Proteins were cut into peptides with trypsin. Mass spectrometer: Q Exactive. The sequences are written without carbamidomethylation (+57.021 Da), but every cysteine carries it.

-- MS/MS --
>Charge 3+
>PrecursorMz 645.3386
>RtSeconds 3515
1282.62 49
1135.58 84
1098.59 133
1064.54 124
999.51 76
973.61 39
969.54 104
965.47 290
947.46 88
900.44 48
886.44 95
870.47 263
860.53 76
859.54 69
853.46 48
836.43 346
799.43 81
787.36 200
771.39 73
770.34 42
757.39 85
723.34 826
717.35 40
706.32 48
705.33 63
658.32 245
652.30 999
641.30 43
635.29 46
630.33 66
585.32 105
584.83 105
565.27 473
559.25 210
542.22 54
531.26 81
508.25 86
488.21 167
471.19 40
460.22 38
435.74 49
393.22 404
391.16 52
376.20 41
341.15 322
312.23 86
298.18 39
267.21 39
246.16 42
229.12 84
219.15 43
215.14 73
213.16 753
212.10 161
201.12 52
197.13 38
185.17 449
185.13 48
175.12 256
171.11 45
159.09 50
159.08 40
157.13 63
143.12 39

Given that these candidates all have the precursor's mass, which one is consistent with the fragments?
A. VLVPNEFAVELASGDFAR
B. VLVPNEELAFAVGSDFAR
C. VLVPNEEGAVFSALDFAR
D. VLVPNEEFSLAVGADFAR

A fits best.

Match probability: 0.99
Peak annotations:
175.12,y1
246.16,y2
393.22,y3
508.25,y4
565.27,y5
652.30,y6
723.34,y7
836.43,y8
965.47,y9
1064.54,y10
1135.58,y11
213.16,b2
312.23,b3
799.43,b7
870.47,b8
969.54,b9
1098.59,b10
376.20,y3-NH3
705.33,y7-H2O
947.46,y9-H2O
185.17,a2
143.12,internal AV-CO
157.13,internal LA-CO
159.08,internal AS
171.11,internal AV
185.13,internal LA
197.13,internal VP
201.12,internal VE-CO
212.10,internal PN
229.12,internal VE
341.15,internal PNE
391.16,internal NEF
488.21,internal PNEF
559.25,internal PNEFA
658.32,internal PNEFAV